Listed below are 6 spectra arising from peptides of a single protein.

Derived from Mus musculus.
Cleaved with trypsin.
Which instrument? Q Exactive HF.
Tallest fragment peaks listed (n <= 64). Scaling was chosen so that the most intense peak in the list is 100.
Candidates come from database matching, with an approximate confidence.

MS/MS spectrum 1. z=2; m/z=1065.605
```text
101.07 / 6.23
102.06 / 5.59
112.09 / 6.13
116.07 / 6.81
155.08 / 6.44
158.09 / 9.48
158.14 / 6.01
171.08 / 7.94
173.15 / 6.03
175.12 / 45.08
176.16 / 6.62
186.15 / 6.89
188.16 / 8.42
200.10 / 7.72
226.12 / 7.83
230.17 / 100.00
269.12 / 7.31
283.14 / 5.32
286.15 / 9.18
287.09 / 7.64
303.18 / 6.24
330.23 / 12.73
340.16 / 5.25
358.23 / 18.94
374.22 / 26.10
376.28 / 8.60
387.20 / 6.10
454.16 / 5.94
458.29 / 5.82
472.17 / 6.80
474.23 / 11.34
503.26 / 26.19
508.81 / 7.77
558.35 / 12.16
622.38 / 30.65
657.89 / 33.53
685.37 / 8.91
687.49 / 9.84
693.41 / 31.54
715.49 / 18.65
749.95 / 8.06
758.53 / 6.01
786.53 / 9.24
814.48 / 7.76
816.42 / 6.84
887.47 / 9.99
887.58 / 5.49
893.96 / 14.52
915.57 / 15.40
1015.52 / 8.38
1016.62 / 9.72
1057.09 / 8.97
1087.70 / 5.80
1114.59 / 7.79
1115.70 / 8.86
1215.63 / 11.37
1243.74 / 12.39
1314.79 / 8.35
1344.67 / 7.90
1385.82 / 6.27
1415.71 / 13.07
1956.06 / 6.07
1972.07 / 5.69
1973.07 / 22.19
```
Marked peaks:
101.07	imm Q
102.06	imm E
112.09	imm R-17
158.09	y1-17
175.12	y1
200.10	int. QA
230.17	whole tag
286.15	y2-17
303.18	y2
330.23	a1
358.23	b1
374.22	y3
503.26	y4
558.35	int. K(+229.16)AE
622.38	b7^2
657.89	b8^2
687.49	a2
693.41	b9^2
715.49	b2
749.95	b10^2
758.53	a3
786.53	b3
814.48	b11^2
816.42	y7
887.58	a4
915.57	b4
1015.52	y9
1016.62	b5
1057.09	p-17^2
1114.59	y10
1215.63	y11
1243.74	b7
1314.79	b8
1344.67	y12
1385.82	b9
1415.71	y13
Peptide: (+229.16)-QK(+229.16)AETVQAALEEAQR
P(correct): 0.99

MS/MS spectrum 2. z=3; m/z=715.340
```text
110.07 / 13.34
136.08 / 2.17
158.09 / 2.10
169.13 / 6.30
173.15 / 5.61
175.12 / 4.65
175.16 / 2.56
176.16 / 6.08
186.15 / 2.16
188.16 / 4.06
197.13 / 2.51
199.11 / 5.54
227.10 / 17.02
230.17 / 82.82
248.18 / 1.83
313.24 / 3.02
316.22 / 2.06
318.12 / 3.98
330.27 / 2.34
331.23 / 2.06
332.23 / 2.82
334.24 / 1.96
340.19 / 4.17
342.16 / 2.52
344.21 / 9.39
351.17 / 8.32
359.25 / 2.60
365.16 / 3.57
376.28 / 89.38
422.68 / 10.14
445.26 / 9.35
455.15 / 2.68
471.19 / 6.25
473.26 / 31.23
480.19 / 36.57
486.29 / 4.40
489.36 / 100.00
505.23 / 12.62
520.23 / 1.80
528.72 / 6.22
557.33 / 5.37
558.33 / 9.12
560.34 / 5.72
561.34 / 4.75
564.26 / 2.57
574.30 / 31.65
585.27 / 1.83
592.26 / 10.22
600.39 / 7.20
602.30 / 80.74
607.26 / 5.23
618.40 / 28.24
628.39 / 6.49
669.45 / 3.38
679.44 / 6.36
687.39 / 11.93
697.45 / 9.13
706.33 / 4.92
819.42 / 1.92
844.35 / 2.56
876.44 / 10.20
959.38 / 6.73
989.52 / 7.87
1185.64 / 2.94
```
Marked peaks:
110.07	imm H
158.09	y1-17
175.12	y1
230.17	whole tag
318.12	y2-17
365.16	b4^2
422.68	b5^2
471.19	b6-18^2
480.19	b6^2
505.23	b2
520.23	y4
528.72	b7^2
564.26	a3
592.26	b3
607.26	y5
706.33	y6
819.42	y7
844.35	b5
876.44	y8
959.38	b6
989.52	y9
1185.64	y11
Peptide: (+229.16)-C(+57.02)DSHDDPVLGLVSGQC(+57.02)R
P(correct): 0.99

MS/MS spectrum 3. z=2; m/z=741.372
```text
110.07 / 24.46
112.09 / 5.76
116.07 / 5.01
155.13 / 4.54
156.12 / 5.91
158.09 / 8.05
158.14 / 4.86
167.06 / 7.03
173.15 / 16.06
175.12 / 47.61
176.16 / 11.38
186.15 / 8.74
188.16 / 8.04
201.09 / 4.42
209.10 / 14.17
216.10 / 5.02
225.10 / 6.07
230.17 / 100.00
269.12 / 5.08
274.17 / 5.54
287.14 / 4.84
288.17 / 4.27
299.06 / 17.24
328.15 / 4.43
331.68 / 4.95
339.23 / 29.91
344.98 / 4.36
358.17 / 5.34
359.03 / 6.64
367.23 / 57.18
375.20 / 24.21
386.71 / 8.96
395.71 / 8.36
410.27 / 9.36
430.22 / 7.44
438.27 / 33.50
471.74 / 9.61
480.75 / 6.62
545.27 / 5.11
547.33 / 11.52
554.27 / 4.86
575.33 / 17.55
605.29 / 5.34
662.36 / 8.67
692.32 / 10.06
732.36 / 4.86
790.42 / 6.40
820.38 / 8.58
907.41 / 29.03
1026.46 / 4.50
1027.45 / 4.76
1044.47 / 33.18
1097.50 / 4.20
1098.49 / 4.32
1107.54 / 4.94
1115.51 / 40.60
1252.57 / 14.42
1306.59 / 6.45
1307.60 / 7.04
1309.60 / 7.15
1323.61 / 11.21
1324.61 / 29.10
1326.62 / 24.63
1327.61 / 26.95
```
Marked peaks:
110.07	imm H
112.09	imm R-17
158.09	y1-17
175.12	y1
201.09	int. EA
209.10	int. AH
216.10	int. SQ
225.10	int. HS
230.17	whole tag
287.14	y2-17
339.23	a1
358.17	y3-17
367.23	b1
375.20	y3
386.71	b5-18^2
395.71	b5^2
410.27	a2
430.22	b6-18^2
438.27	b2
480.75	b7-18^2
545.27	b8-18^2
547.33	a3
554.27	b8^2
575.33	b3
605.29	y5
662.36	b4
692.32	y6
732.36	p-18^2
790.42	b5
820.38	y7
907.41	y8
1026.46	y9-18
1027.45	y9-17
1044.47	y9
1097.50	y10-18
1098.49	y10-17
1107.54	b8
1115.51	y10
Peptide: (+229.16)-HAHSQSTEAER
P(correct): 0.99

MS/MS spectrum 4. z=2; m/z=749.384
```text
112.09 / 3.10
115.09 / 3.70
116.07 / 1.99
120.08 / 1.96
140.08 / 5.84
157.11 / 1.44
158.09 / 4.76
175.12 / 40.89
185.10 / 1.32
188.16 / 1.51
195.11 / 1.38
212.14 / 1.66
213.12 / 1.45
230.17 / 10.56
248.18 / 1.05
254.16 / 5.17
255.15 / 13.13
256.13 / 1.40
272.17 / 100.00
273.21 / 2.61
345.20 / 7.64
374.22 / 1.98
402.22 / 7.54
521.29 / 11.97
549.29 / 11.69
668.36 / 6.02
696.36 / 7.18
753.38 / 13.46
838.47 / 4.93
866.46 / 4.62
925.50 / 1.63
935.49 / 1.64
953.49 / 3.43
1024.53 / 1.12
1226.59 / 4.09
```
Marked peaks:
112.09	imm R-17
120.08	imm F
157.11	y1-18
158.09	y1-17
175.12	y1
230.17	whole tag
254.16	y2-18
255.15	y2-17
272.17	y2
345.20	b1
374.22	a2
402.22	b2
521.29	a3
549.29	b3
668.36	a4
696.36	b4
753.38	b5
838.47	a6
866.46	b6
925.50	a7
935.49	b7-18
953.49	b7
1024.53	b8
1226.59	b10
Peptide: (+229.16)-DGFFGLSASDPR
P(correct): 0.99

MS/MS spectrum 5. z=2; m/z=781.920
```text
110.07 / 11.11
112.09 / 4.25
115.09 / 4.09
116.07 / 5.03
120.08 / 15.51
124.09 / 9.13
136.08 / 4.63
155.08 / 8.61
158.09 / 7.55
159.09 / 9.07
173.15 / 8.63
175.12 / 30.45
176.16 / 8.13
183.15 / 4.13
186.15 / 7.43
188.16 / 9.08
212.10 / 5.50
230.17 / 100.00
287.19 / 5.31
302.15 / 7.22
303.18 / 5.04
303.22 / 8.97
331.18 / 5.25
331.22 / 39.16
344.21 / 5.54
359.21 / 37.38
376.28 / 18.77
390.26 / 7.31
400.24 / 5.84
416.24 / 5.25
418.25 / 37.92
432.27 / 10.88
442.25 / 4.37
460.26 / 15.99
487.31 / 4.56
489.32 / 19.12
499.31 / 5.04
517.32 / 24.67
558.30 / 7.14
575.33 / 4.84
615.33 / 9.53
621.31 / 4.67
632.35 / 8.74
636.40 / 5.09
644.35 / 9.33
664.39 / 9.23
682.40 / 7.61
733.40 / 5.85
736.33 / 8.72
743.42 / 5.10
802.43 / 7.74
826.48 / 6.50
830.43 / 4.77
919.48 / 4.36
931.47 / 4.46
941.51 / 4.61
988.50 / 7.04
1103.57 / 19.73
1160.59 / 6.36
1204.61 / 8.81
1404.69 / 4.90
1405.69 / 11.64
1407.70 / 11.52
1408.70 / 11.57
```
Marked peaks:
112.09	imm R-17
120.08	imm F
158.09	y1-17
159.09	imm W
175.12	y1
212.10	int. GPG
230.17	whole tag
302.15	int. PGF
331.22	a1
359.21	b1
432.27	a2
442.25	b2-18
460.26	b2
558.30	y5-17
575.33	y5
615.33	y6-17
632.35	y6
644.35	b4
733.40	y7
802.43	a5
830.43	b5
919.48	y8
931.47	b6
988.50	b7
1103.57	y10
1204.61	y11
Peptide: (+229.16)-ETPSWTGPGFVR
P(correct): 0.90
Likely co-fragmented peptide: (+229.16)-EFDDLPLAEQR, 2+, precursor 781.41. Ions: y2 303.18, b3 621.31, b4 736.33, y7 826.48, y8 941.51

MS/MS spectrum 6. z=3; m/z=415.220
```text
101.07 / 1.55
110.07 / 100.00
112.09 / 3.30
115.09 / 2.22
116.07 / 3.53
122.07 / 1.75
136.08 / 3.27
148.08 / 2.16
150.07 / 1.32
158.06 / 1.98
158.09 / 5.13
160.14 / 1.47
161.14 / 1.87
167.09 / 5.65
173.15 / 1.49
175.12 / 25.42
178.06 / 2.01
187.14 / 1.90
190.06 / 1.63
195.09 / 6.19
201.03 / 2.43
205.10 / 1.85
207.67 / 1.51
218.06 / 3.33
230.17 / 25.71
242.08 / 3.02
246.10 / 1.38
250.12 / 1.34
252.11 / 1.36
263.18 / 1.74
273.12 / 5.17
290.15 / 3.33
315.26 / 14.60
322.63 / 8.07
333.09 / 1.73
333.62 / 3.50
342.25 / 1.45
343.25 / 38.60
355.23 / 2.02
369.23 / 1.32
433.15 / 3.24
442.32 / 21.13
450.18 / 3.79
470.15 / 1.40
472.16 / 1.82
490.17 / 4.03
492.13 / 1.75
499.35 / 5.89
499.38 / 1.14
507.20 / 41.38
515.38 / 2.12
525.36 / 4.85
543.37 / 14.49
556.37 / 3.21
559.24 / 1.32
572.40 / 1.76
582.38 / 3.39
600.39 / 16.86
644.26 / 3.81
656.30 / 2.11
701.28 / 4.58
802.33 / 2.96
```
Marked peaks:
110.07	imm H
112.09	imm R-17
158.09	y1-17
167.09	int. GH-28
175.12	y1
190.06	int. GC(+57.02)-28
195.09	int. GH
218.06	int. GC(+57.02)
230.17	whole tag
252.11	int. GHG
273.12	y2-17
290.15	y2
315.26	a1
322.63	y5^2
333.09	int. GC(+57.02)D
343.25	b1
369.23	b5^2
433.15	y3-17
442.32	b2
450.18	y3
470.15	int. HGC(+57.02)D
490.17	y4-17
507.20	y4
515.38	a3
525.36	b3-18
543.37	b3
572.40	a4
582.38	b4-18
600.39	b4
644.26	y5
701.28	y6
802.33	y7
Peptide: (+229.16)-LVTGHGC(+57.02)DR
P(correct): 0.99

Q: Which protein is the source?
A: Laminin subunit beta-2 (Lamb2, Q61292).